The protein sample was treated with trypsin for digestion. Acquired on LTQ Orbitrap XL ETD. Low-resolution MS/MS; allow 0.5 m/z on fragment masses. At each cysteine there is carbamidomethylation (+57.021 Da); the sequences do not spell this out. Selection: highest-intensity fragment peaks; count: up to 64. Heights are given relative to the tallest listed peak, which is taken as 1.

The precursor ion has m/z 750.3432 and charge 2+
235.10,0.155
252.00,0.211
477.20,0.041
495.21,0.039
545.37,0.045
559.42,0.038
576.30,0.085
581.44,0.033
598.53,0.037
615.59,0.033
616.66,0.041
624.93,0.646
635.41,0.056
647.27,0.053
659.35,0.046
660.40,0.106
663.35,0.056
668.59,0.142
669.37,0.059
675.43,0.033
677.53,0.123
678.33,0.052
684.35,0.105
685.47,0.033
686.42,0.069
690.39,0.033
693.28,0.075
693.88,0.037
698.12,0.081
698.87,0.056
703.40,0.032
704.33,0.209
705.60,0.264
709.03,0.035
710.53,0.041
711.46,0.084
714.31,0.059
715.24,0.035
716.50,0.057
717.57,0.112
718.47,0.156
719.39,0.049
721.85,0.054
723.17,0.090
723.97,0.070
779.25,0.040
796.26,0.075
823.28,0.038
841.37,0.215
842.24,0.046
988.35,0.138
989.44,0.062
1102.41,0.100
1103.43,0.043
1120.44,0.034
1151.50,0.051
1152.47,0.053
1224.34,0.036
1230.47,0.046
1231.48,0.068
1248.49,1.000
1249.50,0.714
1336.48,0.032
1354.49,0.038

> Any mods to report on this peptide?
Nope.

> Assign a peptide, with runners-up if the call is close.
NHPYFHGANWEK
Chance of being right: 0.99

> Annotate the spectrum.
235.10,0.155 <b_2-NH3>
252.00,0.211 <b_2>
477.20,0.041 <?>
495.21,0.039 <b_4-NH3>
545.37,0.045 <?>
559.42,0.038 <?>
576.30,0.085 <y_4 or y_9++>
581.44,0.033 <?>
598.53,0.037 <?>
615.59,0.033 <?>
616.66,0.041 <?>
624.93,0.646 <y_10++>
635.41,0.056 <?>
647.27,0.053 <y_5>
659.35,0.046 <b_5>
660.40,0.106 <?>
663.35,0.056 <?>
668.59,0.142 <?>
669.37,0.059 <?>
675.43,0.033 <?>
677.53,0.123 <b_11++>
678.33,0.052 <?>
684.35,0.105 <y_11-H2O++>
685.47,0.033 <?>
686.42,0.069 <?>
690.39,0.033 <?>
693.28,0.075 <y_11++>
693.88,0.037 <?>
698.12,0.081 <?>
698.87,0.056 <?>
703.40,0.032 <?>
704.33,0.209 <y_6>
705.60,0.264 <?>
709.03,0.035 <?>
710.53,0.041 <?>
711.46,0.084 <?>
714.31,0.059 <?>
715.24,0.035 <?>
716.50,0.057 <?>
717.57,0.112 <?>
718.47,0.156 <?>
719.39,0.049 <?>
721.85,0.054 <?>
723.17,0.090 <?>
723.97,0.070 <?>
779.25,0.040 <b_6-NH3>
796.26,0.075 <b_6>
823.28,0.038 <y_7-H2O>
841.37,0.215 <y_7>
842.24,0.046 <y_7 iso1>
988.35,0.138 <y_8>
989.44,0.062 <y_8 iso1>
1102.41,0.100 <?>
1103.43,0.043 <?>
1120.44,0.034 <?>
1151.50,0.051 <y_9>
1152.47,0.053 <?>
1224.34,0.036 <b_10>
1230.47,0.046 <y_10-H2O>
1231.48,0.068 <y_10-NH3>
1248.49,1.000 <y_10>
1249.50,0.714 <y_10 iso1>
1336.48,0.032 <b_11-NH3>
1354.49,0.038 <?>

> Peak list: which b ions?
b2, b5, b6, b10 and b11.

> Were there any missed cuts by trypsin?
The peptide contains none.

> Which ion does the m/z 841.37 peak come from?
The peak at m/z 841.37 is y_7: the last 7 residues (HGANWEK), charge 1+.

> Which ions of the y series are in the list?
y5, y6, y7, y8, y9, y10 and y11.